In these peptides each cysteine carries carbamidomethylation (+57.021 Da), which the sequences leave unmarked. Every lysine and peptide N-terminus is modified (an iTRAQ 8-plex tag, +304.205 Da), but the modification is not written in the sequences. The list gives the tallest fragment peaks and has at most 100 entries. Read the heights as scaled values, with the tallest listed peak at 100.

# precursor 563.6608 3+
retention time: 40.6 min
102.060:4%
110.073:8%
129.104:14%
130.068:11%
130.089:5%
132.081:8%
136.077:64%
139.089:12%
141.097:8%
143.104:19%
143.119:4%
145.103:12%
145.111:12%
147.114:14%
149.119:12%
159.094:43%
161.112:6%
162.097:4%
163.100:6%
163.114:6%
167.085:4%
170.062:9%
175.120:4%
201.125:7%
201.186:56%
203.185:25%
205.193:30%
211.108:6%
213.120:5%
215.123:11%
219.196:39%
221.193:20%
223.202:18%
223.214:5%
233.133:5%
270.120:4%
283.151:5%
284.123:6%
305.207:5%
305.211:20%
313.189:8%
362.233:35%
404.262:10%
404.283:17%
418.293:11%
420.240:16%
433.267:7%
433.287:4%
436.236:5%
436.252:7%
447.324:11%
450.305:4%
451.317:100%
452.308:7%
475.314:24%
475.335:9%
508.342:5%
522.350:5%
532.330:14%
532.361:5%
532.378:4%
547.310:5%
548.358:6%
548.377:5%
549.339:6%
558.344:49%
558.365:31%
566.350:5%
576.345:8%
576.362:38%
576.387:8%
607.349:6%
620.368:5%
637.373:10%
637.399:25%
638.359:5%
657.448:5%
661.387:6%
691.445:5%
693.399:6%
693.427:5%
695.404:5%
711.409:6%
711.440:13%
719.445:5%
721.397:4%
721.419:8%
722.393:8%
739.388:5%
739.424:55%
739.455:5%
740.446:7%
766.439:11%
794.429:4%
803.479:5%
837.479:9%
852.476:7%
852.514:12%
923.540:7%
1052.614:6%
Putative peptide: GLTYIAEWK, probability 99%
Modified residues: only the fixed ones
Precursor error: -9.0 ppm
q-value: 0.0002
Residues the ladder does not order: none
Labelled peaks: 136.077: immonium Y, 159.094: immonium W, 305.211: tag ion, 362.233: b1, 447.324: a2, 451.317: y1, 475.314: b2, 548.377: a3, 558.365: b3-H2O, 576.362: b3, 620.368: y2-NH3, 637.399: y2, 721.419: b4-H2O, 739.424: b4, 766.439: y3, 837.479: y4, 852.514: b5, 923.540: b6

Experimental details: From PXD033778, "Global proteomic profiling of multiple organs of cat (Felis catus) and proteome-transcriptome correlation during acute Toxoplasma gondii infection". In terms of species, the sample is from Felis catus. The sample: time: 7 days post-infection. Proteins were cut into peptides with trypsin. The mass spectrometer used for acquisition was TripleTOF 5600.